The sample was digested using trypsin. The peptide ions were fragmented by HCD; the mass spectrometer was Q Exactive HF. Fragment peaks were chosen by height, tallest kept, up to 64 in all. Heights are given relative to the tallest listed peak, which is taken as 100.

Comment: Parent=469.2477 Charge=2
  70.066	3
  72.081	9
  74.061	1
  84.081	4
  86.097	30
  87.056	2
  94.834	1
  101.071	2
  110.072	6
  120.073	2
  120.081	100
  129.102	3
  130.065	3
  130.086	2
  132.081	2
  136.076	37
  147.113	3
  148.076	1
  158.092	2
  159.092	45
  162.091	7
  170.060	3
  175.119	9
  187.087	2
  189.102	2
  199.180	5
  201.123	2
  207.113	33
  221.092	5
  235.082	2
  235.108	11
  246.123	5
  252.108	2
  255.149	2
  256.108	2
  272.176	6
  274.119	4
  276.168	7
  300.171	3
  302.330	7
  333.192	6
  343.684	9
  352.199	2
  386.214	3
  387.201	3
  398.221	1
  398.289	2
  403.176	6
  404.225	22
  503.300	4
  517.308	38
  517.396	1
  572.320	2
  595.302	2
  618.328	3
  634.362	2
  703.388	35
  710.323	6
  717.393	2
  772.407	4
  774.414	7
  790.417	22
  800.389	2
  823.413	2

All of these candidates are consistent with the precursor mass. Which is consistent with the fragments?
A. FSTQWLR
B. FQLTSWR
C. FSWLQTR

FSWLQTR, listed as C.

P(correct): 0.99
Ion assignments:
120.08	immonium F
159.09	immonium W
517.31	y4+
703.39	y5+
207.11	a2+
86.10	immonium L/I
404.23	y3+
790.42	y6+
235.11	b2+
343.68	y5-NH3++
175.12	y1+
276.17	y2+
272.18	internal-WL-CO
403.18	b3-H2O+
246.12	internal-SW-CO
274.12	internal-SW
772.41	y6-H2O+
387.20	y3-NH3+
386.21	y3-H2O+
300.17	internal-WL
158.09	y1-NH3+
352.20	y5++
101.07	immonium Q
256.11	internal-SW-H2O
74.06	immonium T